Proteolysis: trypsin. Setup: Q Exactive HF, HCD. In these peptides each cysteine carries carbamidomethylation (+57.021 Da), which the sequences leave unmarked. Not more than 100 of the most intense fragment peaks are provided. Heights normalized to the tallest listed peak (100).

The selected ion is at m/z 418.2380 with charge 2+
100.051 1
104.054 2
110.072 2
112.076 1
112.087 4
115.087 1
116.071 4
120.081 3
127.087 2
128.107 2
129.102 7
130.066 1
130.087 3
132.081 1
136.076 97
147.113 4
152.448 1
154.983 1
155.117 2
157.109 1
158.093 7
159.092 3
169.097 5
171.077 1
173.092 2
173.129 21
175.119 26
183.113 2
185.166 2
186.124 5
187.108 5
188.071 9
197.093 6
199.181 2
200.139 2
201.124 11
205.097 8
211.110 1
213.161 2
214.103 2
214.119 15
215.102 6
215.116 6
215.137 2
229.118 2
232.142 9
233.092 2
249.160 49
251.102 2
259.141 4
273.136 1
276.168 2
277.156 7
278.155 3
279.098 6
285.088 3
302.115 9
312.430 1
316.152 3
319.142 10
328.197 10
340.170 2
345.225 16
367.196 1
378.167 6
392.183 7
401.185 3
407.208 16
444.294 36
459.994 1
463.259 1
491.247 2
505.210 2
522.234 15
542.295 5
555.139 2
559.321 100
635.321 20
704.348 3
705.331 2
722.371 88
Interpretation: IYDVIGR
Reliability: very strong, 99%
Alternative assignments: none found
Monoisotopic mass: 834.4600 Da
Precursor mass error: +1.8 ppm
Share of listed intensity explained: 56%
Bonds covered: 5 of 6
Specificity: one end was not made by the enzyme
Order not shown by the fragments: I1-Y2
Ions assigned:
ion	m/z
R-NH3 immonium	112.087
Y immonium	136.076
y1-H2O	157.109
y1-NH3	158.093
y1	175.119
int(VI-CO)	185.166
int(DV-CO)	187.108
int(VI)	213.161
int(DV)	215.102
y2-NH3	215.116
y2	232.142
a2	249.160
int(YD-CO)	251.102
b2-H2O	259.141
b2	277.156
int(YD)	279.098
y3-NH3	328.197
y3	345.225
int(YDV)	378.167
b3	392.183
y4	444.294
a4	463.259
b4	491.247
y5-NH3	542.295
y5	559.321